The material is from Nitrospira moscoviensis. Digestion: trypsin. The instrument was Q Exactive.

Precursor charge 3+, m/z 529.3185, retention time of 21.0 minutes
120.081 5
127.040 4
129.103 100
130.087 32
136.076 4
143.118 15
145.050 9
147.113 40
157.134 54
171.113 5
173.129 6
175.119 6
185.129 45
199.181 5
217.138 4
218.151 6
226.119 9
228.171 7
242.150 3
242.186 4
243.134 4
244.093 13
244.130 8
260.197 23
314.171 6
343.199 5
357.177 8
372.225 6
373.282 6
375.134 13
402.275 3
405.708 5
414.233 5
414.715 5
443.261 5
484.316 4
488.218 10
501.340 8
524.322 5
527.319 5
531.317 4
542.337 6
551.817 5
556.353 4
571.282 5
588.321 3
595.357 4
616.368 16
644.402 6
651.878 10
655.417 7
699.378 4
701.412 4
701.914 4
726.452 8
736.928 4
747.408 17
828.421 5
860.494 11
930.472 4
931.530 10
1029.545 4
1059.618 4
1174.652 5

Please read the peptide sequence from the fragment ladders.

The precursor m/z of 529.3185 at charge 3+ translates to a neutral mass of 1584.934 Da.

y ions, from the C-terminus, starting at water plus a proton (19.018):
y1 147.113: +128.095 = K
y2 260.197: +113.084 = L/I
y3 373.282: +113.085 = L/I
y4 501.340: +128.058 = Q
y5 616.368: +115.028 = D
y6 747.408: +131.040 = M
y7 860.494: +113.086 = L/I
y8 931.530: +71.036 = A
y9 1059.618: +128.088 = K
y10 1174.652: +115.034 = D
Final y -> MH+: 411.29 = an unresolved gap

We read the b series from the N-terminus, starting from a proton (1.007):
b2 185.129: +184.122 = a gap that may be A + L/I (this step gives no order)
b ion 527.319: +342.190 = a gap that may be R + W (this step gives no order)
b ion 655.417: +128.098 = K
b ion 726.452: +71.035 = A

b 185.129 plus y 1174.652 differs from the neutral mass plus two protons by 227.17 = a gap that may be K + V (this step gives no order)

These steps get as far as <184.122><227.17>DKALMDQLLK, leaving the gaps open. Any L could be I.

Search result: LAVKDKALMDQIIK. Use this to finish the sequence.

LA weighs 184.121, for the gap of 184.122.
VK weighs 227.163, for the gap of 227.17.
The whole peptide comes to 1584.927 Da, against 1584.934 measured.

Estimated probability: 0.99
Peak annotations: y1-H2O at 129.103 | a2 at 157.134 | b2 at 185.129 | y1 at 147.113 | y1-NH3 at 130.087 | y2 at 260.197 | y6 at 747.408 | y5 at 616.368 | AV-CO internal at 143.118 | MDQ internal at 375.134 | DQ internal at 244.093 | y7 at 860.494 | LMDQ internal at 488.218 | y8 at 931.530 | y11++ at 651.878 | y4 at 501.340 | b7 at 726.452 | KD internal at 244.130 | DQI internal at 357.177 | VK internal at 228.171 | b6 at 655.417 | KDK internal at 372.225 | y3 at 373.282 | AVKD internal at 414.233 | AV internal at 171.113 | b5 at 527.319 | y10 at 1174.652 | VKD internal at 343.199 | KDKA internal at 443.261 | y13++ at 736.928 | y4-NH3 at 484.316 | y9 at 1059.618 | y2-H2O at 242.186 | y12++ M+1 at 701.914 | y12++ at 701.412 | QI internal at 242.150